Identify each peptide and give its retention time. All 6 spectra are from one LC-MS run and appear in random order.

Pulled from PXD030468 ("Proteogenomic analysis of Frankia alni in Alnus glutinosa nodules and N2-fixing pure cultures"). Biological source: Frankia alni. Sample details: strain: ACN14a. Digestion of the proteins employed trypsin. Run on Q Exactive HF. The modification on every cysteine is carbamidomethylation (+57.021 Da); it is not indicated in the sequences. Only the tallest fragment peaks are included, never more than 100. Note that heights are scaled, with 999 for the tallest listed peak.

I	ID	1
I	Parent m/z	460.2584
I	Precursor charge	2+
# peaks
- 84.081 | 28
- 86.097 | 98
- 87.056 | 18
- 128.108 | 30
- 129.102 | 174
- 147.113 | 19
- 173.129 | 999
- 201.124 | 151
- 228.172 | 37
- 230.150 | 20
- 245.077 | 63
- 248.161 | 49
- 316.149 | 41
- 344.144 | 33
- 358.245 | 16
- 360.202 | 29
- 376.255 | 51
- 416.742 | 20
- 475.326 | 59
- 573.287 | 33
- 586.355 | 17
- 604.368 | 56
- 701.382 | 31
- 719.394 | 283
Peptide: SIDEVKTK (secure, 99%)
Peaks accounted for: y1 147.11 | y2 248.16 | y3 376.26 | y4 475.33 | y5 604.37 | y6 719.39 | y6++ 360.20 | y7++ 416.74 | b2 201.12 | b3 316.15 | y1-H2O 129.10 | y2-H2O 230.15 | y3-H2O 358.25 | y5-H2O 586.36 | y6-H2O 701.38 | a2 173.13 | VK internal 228.17 | DE internal 245.08 | DEV internal 344.14 | imm. K-NH3 84.08 | imm. L/I 86.10
tR = 9.3 min

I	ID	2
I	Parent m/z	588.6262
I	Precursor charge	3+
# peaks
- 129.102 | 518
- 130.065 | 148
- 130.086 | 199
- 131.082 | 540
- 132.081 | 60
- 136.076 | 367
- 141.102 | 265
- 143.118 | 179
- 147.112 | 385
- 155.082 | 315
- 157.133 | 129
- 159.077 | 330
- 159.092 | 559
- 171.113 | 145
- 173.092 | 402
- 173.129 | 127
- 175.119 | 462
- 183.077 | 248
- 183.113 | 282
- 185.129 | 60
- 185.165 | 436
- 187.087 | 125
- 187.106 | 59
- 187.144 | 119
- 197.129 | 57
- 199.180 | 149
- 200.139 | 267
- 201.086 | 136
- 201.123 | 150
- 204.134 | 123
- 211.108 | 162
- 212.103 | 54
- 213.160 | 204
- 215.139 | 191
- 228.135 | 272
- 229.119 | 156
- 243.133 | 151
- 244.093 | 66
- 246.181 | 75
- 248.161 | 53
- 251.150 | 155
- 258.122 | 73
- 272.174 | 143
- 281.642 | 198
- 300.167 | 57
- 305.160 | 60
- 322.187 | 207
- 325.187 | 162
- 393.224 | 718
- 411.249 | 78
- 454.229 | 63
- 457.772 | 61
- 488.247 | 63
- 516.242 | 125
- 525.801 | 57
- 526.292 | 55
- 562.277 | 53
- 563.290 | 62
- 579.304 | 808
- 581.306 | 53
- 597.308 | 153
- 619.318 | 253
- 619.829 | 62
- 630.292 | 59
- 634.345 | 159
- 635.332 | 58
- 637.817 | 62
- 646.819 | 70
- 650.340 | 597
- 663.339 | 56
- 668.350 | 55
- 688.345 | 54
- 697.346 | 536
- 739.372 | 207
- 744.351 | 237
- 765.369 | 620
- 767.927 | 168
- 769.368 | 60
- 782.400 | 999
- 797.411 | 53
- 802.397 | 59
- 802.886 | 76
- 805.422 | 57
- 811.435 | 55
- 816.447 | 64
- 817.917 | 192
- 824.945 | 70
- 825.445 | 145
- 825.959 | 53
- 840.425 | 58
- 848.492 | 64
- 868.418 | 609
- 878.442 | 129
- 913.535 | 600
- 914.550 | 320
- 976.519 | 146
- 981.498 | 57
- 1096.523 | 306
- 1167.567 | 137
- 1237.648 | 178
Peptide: EAGLTREELDAWAFR (secure, 99%)
Peaks accounted for: y1 175.12 | y2 322.19 | y3 393.22 | y4 579.30 | y5 650.34 | y6 765.37 | y7 878.44 | y10++ 646.82 | y11++ 697.35 | y13++ 782.40 | y14++ 817.92 | b2 201.09 | y2-NH3 305.16 | y4-NH3 562.28 | y4-NH3++ 281.64 | y10-H2O++ 637.82 | y11-H2O++ 688.35 | b2-H2O 183.08 | b5-H2O 454.23 | b7-H2O 739.37 | b8-H2O 868.42 | b9-H2O 981.50 | b10-H2O 1096.52 | b11-H2O 1167.57 | a2 173.09 | GL-CO internal 143.12 | GL internal 171.11 | LT-CO internal 187.14 | LT-H2O internal 197.13 | LD-CO internal 201.12 | LT internal 215.14 | LD internal 229.12 | EL internal 243.13 | AW internal 258.12 | TREE internal 516.24 | imm. W 159.09
tR = 52.4 min

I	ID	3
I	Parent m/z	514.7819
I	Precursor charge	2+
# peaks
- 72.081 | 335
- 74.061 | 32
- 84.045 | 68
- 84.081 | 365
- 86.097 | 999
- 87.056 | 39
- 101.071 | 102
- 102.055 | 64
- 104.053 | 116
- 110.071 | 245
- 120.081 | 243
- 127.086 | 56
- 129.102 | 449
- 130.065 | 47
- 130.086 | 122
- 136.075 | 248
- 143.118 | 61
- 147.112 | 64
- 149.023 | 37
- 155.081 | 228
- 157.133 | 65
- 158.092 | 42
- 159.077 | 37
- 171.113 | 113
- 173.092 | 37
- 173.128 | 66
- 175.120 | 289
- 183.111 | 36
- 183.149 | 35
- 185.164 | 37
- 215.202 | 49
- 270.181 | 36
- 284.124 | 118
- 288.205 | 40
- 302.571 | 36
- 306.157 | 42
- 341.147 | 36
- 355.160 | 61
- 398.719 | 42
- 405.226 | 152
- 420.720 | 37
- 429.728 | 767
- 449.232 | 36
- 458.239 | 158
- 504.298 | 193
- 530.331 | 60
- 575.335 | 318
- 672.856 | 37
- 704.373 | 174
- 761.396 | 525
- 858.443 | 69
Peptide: LGPGEAVVMR (secure, 99%)
Peaks accounted for: y1 175.12 | y2 306.16 | y3 405.23 | y4 504.30 | y5 575.34 | y6 704.37 | y7 761.40 | y8 858.44 | y8++ 429.73 | y9++ 458.24 | b2 171.11 | y1-NH3 158.09 | y8-H2O++ 420.72 | y9-H2O++ 449.23 | a2 143.12 | GP-CO internal 127.09 | GP internal 155.08 | AVV internal 270.18 | PGE internal 284.12 | GPGE internal 341.15 | PGEA internal 355.16 | imm. V 72.08 | imm. E-H2O 84.05 | imm. L/I 86.10 | imm. E 102.06 | imm. M 104.05
tR = 34.4 min

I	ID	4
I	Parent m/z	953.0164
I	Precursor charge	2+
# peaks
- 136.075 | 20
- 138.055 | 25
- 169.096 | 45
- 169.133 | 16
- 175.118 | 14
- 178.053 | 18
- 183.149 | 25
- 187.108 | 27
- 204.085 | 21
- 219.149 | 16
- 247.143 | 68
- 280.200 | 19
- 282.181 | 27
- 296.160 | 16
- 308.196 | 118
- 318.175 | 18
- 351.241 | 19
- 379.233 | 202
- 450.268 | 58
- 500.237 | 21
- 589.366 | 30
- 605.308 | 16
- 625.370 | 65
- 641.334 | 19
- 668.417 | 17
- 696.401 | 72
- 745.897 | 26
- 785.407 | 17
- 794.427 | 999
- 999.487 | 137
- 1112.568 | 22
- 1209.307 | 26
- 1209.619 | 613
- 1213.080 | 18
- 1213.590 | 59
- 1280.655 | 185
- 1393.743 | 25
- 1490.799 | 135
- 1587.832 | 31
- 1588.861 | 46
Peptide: FVAPPIAPLPENASGPTAR (secure, 99%)
Peaks accounted for: y1 175.12 | y10 999.49 | y10++ 500.24 | y11 1112.57 | y12 1209.62 | y12++ 605.31 | y13 1280.66 | y14 1393.74 | y15 1490.80 | y15++ 745.90 | y16 1587.83 | y16++ 794.43 | b2 247.14 | b6 625.37 | b7 696.40 | y7-H2O 641.33 | a2 219.15 | AP internal 169.10 | PIA internal 282.18 | PPI internal 308.20 | APPI internal 379.23 | PPIAPL internal 589.37
tR = 52.5 min

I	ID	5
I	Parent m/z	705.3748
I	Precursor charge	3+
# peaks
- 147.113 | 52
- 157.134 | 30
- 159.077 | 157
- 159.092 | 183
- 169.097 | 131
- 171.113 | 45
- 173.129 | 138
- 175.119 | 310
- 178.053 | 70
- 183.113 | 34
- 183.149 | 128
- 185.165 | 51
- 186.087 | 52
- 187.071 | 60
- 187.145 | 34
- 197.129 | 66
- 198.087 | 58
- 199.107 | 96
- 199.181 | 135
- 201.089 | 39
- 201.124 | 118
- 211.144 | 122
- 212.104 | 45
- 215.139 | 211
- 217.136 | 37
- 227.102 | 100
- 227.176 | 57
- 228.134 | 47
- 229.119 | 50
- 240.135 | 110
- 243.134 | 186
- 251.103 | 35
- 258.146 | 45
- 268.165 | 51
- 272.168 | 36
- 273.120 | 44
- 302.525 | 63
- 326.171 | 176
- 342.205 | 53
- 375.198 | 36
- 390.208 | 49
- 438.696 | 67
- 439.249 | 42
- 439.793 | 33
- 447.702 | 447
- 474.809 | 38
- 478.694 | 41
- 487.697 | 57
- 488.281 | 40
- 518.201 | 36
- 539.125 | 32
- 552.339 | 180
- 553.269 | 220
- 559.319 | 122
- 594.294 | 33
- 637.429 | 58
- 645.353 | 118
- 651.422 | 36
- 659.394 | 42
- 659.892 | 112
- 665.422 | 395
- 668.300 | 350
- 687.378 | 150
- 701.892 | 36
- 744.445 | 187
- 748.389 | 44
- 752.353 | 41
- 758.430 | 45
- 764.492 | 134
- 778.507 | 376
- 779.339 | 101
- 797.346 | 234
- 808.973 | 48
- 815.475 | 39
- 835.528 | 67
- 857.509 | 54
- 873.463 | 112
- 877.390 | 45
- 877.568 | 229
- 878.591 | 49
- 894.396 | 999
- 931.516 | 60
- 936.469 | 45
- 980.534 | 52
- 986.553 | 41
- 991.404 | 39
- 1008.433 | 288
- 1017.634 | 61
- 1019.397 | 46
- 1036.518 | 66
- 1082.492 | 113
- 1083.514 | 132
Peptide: LPLDLLLVASANPEDYTNR (secure, 99%)
Peaks accounted for: y1 175.12 | y3 390.21 | y4 553.27 | y5 668.30 | y6 797.35 | y7 894.40 | y7++ 447.70 | y8 1008.43 | b2 211.14 | b4 439.25 | b5 552.34 | b6 665.42 | b7 778.51 | b8 877.57 | y6-H2O 779.34 | y7-H2O++ 438.70 | y8-NH3 991.40 | b10-H2O 1017.63 | a2 183.15 | a6 637.43 | AS internal 159.08 | VA internal 171.11 | AN internal 186.09 | PE-CO internal 199.11 | LL-CO internal 199.18 | LD-CO internal 201.12 | NP internal 212.10 | PE internal 227.10 | LL internal 227.18 | LD internal 229.12 | VAS-H2O internal 240.14 | VAS internal 258.15 | SAN internal 273.12 | PLD internal 326.17
tR = 62.6 min

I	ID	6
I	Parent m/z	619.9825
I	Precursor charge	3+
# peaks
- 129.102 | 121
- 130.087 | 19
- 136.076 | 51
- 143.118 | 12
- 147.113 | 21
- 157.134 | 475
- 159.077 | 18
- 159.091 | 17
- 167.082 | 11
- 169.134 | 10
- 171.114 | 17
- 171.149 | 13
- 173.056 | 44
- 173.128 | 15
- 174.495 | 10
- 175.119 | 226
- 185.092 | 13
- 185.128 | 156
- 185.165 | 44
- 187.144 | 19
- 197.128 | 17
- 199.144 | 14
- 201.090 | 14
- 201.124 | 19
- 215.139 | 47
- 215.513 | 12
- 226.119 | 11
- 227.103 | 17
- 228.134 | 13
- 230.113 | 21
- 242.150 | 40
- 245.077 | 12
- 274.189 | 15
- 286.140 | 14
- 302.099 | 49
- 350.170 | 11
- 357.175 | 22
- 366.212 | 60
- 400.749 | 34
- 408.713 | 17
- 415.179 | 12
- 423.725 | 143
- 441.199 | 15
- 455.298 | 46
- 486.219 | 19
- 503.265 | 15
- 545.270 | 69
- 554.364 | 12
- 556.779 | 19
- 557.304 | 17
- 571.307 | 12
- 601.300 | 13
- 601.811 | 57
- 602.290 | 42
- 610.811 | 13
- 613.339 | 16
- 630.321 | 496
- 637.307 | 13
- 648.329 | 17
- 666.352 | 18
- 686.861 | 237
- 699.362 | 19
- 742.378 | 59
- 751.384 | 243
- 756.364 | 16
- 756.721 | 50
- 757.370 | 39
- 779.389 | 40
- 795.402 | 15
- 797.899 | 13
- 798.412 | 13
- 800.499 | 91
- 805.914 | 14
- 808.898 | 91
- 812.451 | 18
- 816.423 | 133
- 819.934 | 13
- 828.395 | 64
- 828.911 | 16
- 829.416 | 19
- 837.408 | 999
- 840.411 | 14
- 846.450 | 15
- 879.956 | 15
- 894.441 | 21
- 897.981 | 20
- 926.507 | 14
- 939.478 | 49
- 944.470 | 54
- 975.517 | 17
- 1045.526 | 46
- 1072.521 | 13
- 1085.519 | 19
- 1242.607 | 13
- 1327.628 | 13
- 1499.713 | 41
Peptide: ALGDEIGLGADDRATLDR (secure, 99%)
Peaks accounted for: y1 175.12 | y6++ 366.21 | y7 846.45 | y7++ 423.73 | y10++ 545.27 | y11++ 601.81 | y12++ 630.32 | y13++ 686.86 | y14++ 751.38 | y15++ 808.90 | y16++ 837.41 | b2 185.13 | b3 242.15 | b4 357.18 | b5 486.22 | y5-H2O 557.30 | y7-NH3 829.42 | y12-NH3 1242.61 | y14-H2O++ 742.38 | a2 157.13 | LG-CO internal 143.12 | LG internal 171.11 | GD internal 173.06 | TL-CO internal 187.14 | TL-H2O internal 197.13 | TL internal 215.14 | GLG internal 228.13 | DE internal 245.08 | LGD internal 286.14 | GDE internal 302.10
tR = 43.9 min